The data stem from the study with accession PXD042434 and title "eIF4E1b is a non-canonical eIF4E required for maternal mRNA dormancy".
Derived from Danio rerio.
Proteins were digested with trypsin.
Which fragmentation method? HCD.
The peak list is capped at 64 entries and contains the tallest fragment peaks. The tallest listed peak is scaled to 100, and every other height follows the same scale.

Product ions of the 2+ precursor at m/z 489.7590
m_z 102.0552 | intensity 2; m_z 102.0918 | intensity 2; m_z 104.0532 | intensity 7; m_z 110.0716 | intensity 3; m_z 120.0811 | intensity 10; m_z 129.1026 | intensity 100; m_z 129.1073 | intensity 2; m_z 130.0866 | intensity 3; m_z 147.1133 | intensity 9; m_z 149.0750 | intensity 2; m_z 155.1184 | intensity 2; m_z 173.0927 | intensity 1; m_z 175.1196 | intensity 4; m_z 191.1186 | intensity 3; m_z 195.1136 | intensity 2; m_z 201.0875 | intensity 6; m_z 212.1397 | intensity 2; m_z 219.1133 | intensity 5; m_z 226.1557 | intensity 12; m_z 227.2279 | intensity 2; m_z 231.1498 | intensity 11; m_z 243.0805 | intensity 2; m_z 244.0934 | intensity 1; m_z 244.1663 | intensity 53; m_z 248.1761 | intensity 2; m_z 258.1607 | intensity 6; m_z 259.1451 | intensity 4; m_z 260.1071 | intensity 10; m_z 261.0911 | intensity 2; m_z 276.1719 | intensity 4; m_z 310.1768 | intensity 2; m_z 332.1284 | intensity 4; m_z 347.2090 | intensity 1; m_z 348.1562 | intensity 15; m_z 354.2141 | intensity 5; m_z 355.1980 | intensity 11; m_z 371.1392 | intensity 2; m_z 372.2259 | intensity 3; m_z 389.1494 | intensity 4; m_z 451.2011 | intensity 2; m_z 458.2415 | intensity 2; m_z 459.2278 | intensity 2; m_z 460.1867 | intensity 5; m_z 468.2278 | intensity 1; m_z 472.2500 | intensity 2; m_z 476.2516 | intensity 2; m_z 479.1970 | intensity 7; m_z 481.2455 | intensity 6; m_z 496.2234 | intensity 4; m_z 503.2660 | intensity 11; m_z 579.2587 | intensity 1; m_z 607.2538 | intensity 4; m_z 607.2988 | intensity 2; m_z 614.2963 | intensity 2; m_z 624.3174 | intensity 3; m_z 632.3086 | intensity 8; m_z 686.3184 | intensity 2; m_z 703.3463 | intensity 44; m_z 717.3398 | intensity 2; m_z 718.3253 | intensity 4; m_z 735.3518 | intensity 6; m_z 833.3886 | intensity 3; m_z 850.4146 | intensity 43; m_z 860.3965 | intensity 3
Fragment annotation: immonium E at 102.0552; immonium M at 104.0532; immonium F at 120.0811; y1-H2O at 129.1026; y1-NH3 at 130.0866; y1 at 147.1133; internal AE-CO at 173.0927; internal FA-CO at 191.1186; internal AE at 201.0875; internal FA at 219.1133; y2-H2O at 226.1557; internal EM-H2O at 243.0805; y2 at 244.1663; a2 at 248.1761; b2-H2O at 258.1607; b2-NH3 at 259.1451; internal MQ at 260.1071; internal EM at 261.0911; b2 at 276.1719; internal AEM at 332.1284; b3 at 347.2090; internal FAE at 348.1562; y3-H2O at 354.2141; y3-NH3 at 355.1980; internal EMQ-H2O at 371.1392; y3 at 372.2259; internal EMQ at 389.1494; b4-H2O at 458.2415; b4-NH3 at 459.2278; internal AEMQ at 460.1867; b4 at 476.2516; internal FAEM at 479.1970; parent-NH3^2 at 481.2455; y4 at 503.2660; b5 at 607.2988; y5-H2O at 614.2963; y5 at 632.3086; y6-NH3 at 686.3184; y6 at 703.3463; b6-H2O at 717.3398; b6-NH3 at 718.3253; b6 at 735.3518; y7-NH3 at 833.3886; y7 at 850.4146
Candidates:
1) KFAEMQPK, probability 99%
Modifications: none
Molecular formula: C44H71N11O12S
Mass error: +3.1 ppm
Bond coverage: 7 of 7
From protein: Elongation factor 1-gamma (eef1g, Q6PE25)
Residues: 220-227
Order taken from the database: none